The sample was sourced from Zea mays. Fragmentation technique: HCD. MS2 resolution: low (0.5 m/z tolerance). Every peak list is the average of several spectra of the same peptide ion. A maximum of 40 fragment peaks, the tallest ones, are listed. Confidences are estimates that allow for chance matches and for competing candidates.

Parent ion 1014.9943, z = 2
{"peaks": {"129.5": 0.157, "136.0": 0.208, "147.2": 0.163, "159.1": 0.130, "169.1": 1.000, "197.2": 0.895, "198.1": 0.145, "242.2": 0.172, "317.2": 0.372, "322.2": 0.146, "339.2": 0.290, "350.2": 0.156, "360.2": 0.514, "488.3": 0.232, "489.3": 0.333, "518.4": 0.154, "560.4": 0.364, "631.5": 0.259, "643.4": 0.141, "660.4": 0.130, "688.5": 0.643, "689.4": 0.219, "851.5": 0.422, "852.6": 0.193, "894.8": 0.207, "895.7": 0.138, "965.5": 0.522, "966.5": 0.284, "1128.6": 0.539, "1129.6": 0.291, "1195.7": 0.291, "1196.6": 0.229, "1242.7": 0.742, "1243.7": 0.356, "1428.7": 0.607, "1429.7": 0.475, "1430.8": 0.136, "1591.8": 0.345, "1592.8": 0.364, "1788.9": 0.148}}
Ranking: {"GAIPVYWNYNYGAAGDGIK": "99%"}
Formula: C95H133N23O27
Calculated monoisotopic mass: 2027.9741 Da
Backbone bonds with an ion: 14 of 18
Identified fragments:
| m/z | ion |
|---|---|
| 136.0 | immonium Y |
| 147.2 | y1 |
| 159.1 | immonium W |
| 242.2 | b3 |
| 317.2 | y3 |
| 322.2 | b4-NH3 |
| 339.2 | b4 |
| 489.3 | y5 |
| 560.4 | y6 |
| 631.5 | y7 |
| 688.5 | y8 |
| 689.4 | y8 iso1 |
| 851.5 | y9 |
| 852.6 | y9 iso1 |
| 894.8 | y16^2+ |
| 965.5 | y10 |
| 966.5 | y10 iso1 |
| 1128.6 | y11 |
| 1129.6 | y11 iso1 |
| 1242.7 | y12 |
| 1243.7 | y12 iso1 |
| 1428.7 | y13 |
| 1429.7 | y13 iso1 |
| 1591.8 | y14 |
| 1592.8 | y14 iso1 |